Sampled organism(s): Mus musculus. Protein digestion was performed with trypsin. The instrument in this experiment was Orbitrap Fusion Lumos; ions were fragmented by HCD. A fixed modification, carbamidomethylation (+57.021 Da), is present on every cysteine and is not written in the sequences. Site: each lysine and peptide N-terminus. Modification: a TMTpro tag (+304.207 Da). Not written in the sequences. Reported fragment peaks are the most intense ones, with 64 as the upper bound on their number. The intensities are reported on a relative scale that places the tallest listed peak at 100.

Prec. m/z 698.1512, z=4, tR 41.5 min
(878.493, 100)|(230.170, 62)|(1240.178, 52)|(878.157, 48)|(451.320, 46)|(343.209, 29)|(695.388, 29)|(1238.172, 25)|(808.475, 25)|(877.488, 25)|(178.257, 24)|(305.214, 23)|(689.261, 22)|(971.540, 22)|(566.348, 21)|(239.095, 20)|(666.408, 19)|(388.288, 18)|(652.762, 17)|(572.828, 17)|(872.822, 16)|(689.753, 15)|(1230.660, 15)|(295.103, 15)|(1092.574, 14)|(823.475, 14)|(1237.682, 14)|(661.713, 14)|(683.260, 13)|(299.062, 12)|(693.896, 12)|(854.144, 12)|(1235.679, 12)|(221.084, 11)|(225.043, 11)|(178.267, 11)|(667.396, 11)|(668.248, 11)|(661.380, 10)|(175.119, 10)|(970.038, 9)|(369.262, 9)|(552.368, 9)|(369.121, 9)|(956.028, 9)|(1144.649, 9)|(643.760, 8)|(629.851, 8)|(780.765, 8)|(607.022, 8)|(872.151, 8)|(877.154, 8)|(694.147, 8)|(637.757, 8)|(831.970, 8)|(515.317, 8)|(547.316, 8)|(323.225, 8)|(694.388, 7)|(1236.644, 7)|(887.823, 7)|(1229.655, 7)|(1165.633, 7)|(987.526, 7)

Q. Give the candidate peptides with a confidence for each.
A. KYEDNQKYLEDK
Reliability: 0.99
Other candidates: none in contention

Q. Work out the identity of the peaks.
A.
305.214  intact tag
369.262  b1++
451.320  y1
515.317  b3++
566.348  y2
572.828  b4++
607.022  b7+++
629.851  b5++
661.380  b8+++
661.713  b8+++ 13C
693.896  prec-NH3++++
694.147  prec-NH3++++ 13C
695.388  y3
808.475  y4
823.475  y8++
971.540  y5
1144.649  b4

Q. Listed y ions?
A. y1, y2, y3, y4, y5 and y8.